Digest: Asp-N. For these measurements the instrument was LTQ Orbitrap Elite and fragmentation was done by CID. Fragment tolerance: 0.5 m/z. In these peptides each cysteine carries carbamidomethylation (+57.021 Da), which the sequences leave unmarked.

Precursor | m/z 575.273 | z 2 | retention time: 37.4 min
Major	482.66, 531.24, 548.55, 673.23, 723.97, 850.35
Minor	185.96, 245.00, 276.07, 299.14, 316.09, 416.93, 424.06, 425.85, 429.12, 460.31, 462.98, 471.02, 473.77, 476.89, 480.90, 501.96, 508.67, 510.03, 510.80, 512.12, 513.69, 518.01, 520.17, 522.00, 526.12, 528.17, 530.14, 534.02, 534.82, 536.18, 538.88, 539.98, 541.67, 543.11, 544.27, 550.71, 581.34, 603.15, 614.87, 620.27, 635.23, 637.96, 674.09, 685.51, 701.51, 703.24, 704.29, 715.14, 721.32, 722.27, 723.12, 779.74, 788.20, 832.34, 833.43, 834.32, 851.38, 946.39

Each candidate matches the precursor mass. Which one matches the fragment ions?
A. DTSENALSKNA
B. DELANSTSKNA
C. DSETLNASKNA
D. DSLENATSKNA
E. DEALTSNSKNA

The answer is E. b and y ion matches: 6 for A, 9 for B, 4 for C, 7 for D and 11 for E.

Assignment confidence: confident, 99%
Identified fragments: 721.32 is y7, 473.77 is b9++, 316.09 is b3, 185.96 is y2-H2O, 245.00 is b2, 429.12 is b4, 946.39 is b9, 722.27 is y7 isotope, 620.27 is y6, 704.29 is y7-NH3, 530.14 is b5, 512.12 is b5-H2O